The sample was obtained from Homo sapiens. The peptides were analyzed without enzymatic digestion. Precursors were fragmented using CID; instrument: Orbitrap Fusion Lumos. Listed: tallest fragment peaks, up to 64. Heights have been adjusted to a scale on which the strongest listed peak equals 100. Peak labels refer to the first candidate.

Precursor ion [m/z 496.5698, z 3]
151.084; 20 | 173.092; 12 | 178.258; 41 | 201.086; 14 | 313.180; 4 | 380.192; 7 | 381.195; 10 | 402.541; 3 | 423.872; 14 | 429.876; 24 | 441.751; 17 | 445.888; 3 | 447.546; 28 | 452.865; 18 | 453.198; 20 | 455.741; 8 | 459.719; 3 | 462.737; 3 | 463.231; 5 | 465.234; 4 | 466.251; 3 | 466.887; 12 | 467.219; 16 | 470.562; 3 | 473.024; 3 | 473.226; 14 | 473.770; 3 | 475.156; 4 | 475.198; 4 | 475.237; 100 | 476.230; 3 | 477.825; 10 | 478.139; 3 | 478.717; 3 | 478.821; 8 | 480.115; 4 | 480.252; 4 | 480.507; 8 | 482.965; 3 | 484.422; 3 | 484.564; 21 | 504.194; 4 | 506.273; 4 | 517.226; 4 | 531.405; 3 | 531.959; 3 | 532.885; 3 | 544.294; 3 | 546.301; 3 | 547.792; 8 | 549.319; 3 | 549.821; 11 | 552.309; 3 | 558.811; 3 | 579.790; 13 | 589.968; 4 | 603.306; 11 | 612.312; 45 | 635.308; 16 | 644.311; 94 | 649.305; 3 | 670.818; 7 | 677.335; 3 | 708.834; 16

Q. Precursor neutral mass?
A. 1486.688 Da, where the mass equals 3 times (m/z − 1.00728).

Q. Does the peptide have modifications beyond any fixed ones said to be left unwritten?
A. Yes. The peptide carries the following: oxidation on M4.

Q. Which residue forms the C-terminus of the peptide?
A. F, phenylalanine.

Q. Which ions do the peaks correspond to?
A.
| m/z | ion |
|---|---|
| 313.180 | y4^2+ |
| 441.751 | y6^2+ |
| 506.273 | y7^2+ |
| 579.790 | y8^2+ |
| 644.311 | y9^2+ |
| 429.876 | y9^3+ |
| 708.834 | y10^2+ |
| 201.086 | b2 |
| 547.792 | y8-64^2+ |
| 612.312 | y9-64^2+ |
| 635.308 | y9-18^2+ |
| 173.092 | a2 |
| 475.237 | p-64^3+ |

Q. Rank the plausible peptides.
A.
- AEEM[Oxidation]EKERRFF | near certain